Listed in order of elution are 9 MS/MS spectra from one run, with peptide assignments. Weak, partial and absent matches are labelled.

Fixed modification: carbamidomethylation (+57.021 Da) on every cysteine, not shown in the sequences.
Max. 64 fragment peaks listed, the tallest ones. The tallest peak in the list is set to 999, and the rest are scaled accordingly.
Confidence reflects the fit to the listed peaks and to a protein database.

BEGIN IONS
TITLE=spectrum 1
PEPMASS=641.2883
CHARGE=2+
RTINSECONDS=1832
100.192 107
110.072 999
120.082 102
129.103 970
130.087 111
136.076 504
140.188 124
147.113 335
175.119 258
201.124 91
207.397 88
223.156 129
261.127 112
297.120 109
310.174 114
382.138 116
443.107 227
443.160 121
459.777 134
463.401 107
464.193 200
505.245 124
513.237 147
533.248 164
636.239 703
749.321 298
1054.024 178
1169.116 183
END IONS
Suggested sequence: (-17.03)-QQGVHIGDCER 99%
PTMs: cyclisation to pyroglutamate on the N-terminus | Matched intensity: 40% | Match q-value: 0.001 | Order not shown by the fragments: Q1-G3, V4-H5, G7-D8, C9-E10
Peaks accounted for: 110.07 (imm(H)); 175.12 (y1); 297.12 (b3); 464.19 (y3); 533.25 (b5); 636.24 (y5); 749.32 (y6)

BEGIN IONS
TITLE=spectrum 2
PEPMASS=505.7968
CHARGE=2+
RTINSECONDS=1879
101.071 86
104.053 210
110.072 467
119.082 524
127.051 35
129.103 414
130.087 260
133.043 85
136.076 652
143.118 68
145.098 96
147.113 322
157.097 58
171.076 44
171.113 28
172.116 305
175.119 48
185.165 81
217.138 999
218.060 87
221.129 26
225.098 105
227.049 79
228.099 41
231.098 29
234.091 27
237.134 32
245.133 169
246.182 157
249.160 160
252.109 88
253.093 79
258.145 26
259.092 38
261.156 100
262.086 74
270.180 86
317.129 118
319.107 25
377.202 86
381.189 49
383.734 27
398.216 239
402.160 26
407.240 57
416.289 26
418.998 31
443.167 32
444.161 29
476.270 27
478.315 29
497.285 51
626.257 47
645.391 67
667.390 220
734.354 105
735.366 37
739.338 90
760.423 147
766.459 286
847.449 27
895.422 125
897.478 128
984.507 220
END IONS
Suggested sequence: MIVGLVHNK 99%
PTMs: none | Matched intensity: 50% | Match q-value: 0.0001 | Order not shown by the fragments: M1-I2, G4-L5
Peaks accounted for: 104.05 (imm(M)); 110.07 (imm(H)); 129.10 (y1-H2O); 130.09 (y1-NH3); 143.12 (internal GL-CO); 147.11 (y1); 157.10 (internal VG); 171.11 (internal GL); 217.14 (a2); 237.13 (internal VH); 245.13 (b2); 252.11 (internal HN); 261.16 (y2); 270.18 (internal IVG); 381.19 (y3-NH3); 383.73 (y7++); 398.22 (y3); 407.24 (internal GLVH); 497.29 (y4); 667.39 (y6); 766.46 (y7); 847.45 (b8-NH3)
Apparently also in the isolation window: TCGVISHDSAAGIVK [z=3] - 246.18 (y2); 262.09 (b2); 319.11 (b3); 416.29 (y4); 645.39 (y7); 760.42 (y8); 897.48 (y9); 984.51 (y10)

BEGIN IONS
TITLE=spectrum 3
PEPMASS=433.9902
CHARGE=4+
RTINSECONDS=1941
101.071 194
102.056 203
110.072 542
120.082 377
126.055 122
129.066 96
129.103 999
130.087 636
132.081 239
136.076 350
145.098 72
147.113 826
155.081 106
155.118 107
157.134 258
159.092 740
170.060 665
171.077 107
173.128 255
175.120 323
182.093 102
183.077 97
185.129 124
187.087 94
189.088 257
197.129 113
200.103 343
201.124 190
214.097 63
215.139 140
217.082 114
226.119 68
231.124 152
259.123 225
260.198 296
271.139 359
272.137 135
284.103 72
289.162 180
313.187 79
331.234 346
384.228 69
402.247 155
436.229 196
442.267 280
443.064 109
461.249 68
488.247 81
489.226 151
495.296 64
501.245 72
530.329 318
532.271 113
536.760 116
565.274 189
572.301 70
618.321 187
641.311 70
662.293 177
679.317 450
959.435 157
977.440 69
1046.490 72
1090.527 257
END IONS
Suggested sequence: LSEDHKHATALAQALK 90%
PTMs: none | Matched intensity: 42% | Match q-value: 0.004 | Order not shown by the fragments: L1-S2, E3-A10, A12-Q13
Peaks accounted for: 101.07 (imm(Q)); 102.06 (imm(E)); 110.07 (imm(H)); 129.10 (y1-H2O); 130.09 (y1-NH3); 147.11 (y1); 173.13 (a2); 201.12 (b2); 260.20 (y2); 271.14 (internal AQA); 313.19 (internal LAQ); 331.23 (y3); 442.27 (y4-NH3); 501.25 (b9-H2O++); 530.33 (y5); 536.76 (b10-H2O++); 1090.53 (b10)

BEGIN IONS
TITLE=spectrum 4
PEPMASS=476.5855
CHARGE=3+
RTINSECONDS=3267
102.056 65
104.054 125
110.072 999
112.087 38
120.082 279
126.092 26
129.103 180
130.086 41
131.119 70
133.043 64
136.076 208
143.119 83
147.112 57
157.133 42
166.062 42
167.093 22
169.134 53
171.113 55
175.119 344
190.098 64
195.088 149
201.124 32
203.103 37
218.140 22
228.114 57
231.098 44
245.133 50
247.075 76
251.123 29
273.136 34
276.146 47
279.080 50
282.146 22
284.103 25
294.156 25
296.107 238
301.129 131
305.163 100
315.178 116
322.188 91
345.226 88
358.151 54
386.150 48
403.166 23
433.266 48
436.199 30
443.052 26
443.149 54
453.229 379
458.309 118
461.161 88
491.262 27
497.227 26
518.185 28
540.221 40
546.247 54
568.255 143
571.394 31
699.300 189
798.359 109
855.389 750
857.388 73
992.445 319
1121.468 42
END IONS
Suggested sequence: TEEAAPEELIGLR 90%
PTMs: none | Matched intensity: 11% | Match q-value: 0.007 | Order not shown by the fragments: T1-E2, E3-E8, G11-L12
Peaks accounted for: 102.06 (imm(E)); 112.09 (imm(R-NH3)); 175.12 (y1); 203.10 (a2); 231.10 (b2); 345.23 (y3); 458.31 (y4); 571.39 (y5)
Apparently also in the isolation window: ICYHGVMDMFR [z=3] - 322.19 (y2); 453.23 (y3); 568.26 (y4); 699.30 (y5); 855.39 (y7); 992.45 (y8)

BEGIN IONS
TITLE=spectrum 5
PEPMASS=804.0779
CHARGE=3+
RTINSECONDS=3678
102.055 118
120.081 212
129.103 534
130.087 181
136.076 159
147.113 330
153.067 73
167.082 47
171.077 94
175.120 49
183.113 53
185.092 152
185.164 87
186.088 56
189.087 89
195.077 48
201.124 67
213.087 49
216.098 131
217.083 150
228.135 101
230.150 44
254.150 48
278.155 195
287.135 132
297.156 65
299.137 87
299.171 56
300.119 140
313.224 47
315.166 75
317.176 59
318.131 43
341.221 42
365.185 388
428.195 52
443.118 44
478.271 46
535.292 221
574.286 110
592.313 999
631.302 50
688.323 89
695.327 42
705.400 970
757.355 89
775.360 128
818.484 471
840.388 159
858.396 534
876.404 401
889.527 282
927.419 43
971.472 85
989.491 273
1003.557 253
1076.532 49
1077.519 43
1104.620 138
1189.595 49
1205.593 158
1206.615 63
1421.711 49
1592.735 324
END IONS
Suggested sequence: KTEGSAGGSTISETTNAILGGLSMK 99%
PTMs: none | Matched intensity: 83% | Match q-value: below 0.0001 | Order not shown by the fragments: K1-T2, E3-A6, E13-T14
Peaks accounted for: 102.06 (imm(E)); 129.10 (y1-H2O); 130.09 (y1-NH3); 147.11 (y1); 171.08 (internal ST-H2O); 183.11 (internal IS-H2O); 186.09 (internal NA); 189.09 (internal ST); 201.12 (internal IS); 216.10 (internal TN); 217.08 (internal SE); 228.14 (internal LGG); 230.15 (b2); 278.16 (y2); 287.14 (internal TNA); 299.17 (internal NAI); 300.12 (internal SET-H2O); 315.17 (internal GGLS); 318.13 (internal SET); 341.22 (internal ILGG); 365.19 (y3); 478.27 (y4); 535.29 (y5); 574.29 (b6); 592.31 (y6); 631.30 (b7); 688.32 (b8); 695.33 (b15-H2O++); 705.40 (y7); 757.36 (b9-H2O); 775.36 (b9); 818.48 (y8); 858.40 (b10-H2O); 876.40 (b10); 889.53 (y9); 971.47 (b11-H2O); 989.49 (b11); 1003.56 (y10); 1076.53 (b12); 1104.62 (y11); 1421.71 (y14); 1592.74 (b17)

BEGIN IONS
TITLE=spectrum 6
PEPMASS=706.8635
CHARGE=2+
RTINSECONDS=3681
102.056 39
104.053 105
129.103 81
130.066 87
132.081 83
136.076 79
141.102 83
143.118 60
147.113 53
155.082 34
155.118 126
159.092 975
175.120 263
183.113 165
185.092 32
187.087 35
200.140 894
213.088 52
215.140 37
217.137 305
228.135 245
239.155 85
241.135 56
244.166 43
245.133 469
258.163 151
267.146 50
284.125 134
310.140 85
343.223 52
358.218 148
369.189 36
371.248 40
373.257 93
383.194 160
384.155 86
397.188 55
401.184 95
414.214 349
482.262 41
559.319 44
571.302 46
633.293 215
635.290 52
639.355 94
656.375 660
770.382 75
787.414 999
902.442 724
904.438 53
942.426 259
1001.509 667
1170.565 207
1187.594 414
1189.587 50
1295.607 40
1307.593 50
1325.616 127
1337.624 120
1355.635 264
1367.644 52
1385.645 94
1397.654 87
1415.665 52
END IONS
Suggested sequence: MLLIPPDPMEEK 90%
PTMs: none | Matched intensity: 15% | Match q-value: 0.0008 | Order not shown by the fragments: M1-L2, P5-D7, P8-E11
Peaks accounted for: 102.06 (imm(E)); 104.05 (imm(M)); 129.10 (y1-H2O); 147.11 (y1); 217.14 (a2); 245.13 (b2); 358.22 (b3); 633.29 (y5); 942.43 (y8)
Apparently also in the isolation window: NLWVDMPGEVVR [z=2] - 175.12 (y1); 228.14 (b2); 373.26 (y3); 414.21 (b3); 559.32 (y5); 656.38 (y6); 787.41 (y7); 902.44 (y8); 1001.51 (y9); 1187.59 (y10)

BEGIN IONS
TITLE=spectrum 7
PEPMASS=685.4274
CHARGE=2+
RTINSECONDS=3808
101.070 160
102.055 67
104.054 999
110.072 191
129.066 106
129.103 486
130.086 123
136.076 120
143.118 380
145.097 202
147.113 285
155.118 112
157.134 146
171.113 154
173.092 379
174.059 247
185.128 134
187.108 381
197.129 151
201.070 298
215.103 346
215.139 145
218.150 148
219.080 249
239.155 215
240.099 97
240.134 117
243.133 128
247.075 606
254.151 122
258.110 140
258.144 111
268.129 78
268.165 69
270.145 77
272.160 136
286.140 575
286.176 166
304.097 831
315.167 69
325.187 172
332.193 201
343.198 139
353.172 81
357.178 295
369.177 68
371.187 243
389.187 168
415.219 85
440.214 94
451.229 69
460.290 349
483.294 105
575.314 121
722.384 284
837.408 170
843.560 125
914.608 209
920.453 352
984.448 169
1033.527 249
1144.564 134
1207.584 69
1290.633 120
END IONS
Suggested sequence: DVAAVASLAAILKK 90%
PTMs: none | Matched intensity: 22% | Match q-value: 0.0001 | Order not shown by the fragments: D1-V2, S7-K13
Peaks accounted for: 129.10 (y1-H2O); 130.09 (y1-NH3); 147.11 (y1); 187.11 (a2); 215.10 (b2); 258.14 (a3); 268.13 (b3-H2O); 286.14 (b3); 357.18 (b4); 843.56 (y8); 914.61 (y9)
Apparently also in the isolation window: MDGITALEQIM(+15.99)DFDKNAK [z=3] - 218.15 (y2); 247.08 (b2); 304.10 (b3); 332.19 (y3); 460.29 (y4); 575.31 (y5); 722.38 (y6); 837.41 (y7); 984.45 (y8)

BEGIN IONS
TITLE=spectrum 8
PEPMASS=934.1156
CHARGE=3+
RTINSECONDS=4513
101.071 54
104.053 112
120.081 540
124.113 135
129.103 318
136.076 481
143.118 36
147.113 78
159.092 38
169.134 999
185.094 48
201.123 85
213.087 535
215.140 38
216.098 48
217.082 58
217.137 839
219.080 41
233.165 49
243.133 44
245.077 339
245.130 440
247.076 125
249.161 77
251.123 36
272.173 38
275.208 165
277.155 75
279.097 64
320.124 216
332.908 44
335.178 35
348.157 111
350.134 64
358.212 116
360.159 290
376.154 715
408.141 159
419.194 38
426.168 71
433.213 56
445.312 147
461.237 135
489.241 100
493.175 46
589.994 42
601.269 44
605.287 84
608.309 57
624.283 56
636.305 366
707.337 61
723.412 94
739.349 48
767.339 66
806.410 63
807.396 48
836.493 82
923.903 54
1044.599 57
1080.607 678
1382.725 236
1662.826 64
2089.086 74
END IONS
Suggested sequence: LMDEYPDYLFMSSQPFLYDAVKK 90%
PTMs: none | Matched intensity: 58% | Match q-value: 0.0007 | Order not shown by the fragments: L1-M2, E4-M11, S12-Q14, P15-F16, Y18-D19, A20-V21
Peaks accounted for: 101.07 (imm(Q)); 104.05 (imm(M)); 120.08 (imm(F)); 129.10 (y1-H2O); 136.08 (imm(Y)); 147.11 (y1); 217.14 (a2); 245.13 (b2); 275.21 (y2); 350.13 (internal YDA); 358.21 (internal PFL); 360.16 (b3); 376.15 (internal YPD); 408.14 (internal DEY); 445.31 (y4); 636.31 (internal PDYLF); 707.34 (internal PFLYDA); 723.41 (y6); 767.34 (internal PDYLFM); 836.49 (y7); 1080.61 (y9); 1382.73 (y12)

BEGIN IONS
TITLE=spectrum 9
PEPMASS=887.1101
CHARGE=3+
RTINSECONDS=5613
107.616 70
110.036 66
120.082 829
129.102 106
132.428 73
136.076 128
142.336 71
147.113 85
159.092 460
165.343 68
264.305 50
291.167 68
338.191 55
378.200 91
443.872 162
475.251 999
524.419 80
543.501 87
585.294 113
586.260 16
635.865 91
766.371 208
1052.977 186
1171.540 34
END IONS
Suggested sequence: LSTGNVNLFEDFLSGLWYQPSSGK 60%; or something else 40%
Peaks accounted for: 120.08 (imm(F)); 129.10 (y1-H2O); 136.08 (imm(Y)); 147.11 (y1); 159.09 (imm(W)); 291.17 (y3); 378.20 (y4); 475.25 (y5); 585.29 (y6-H2O); 766.37 (y7)

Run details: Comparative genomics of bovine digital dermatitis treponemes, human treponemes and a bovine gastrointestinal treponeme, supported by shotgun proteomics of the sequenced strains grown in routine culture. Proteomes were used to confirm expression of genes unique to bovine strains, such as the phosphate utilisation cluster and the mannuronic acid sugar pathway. The sample: material: cell pellet. Protease used: trypsin. Recorded on Q Exactive.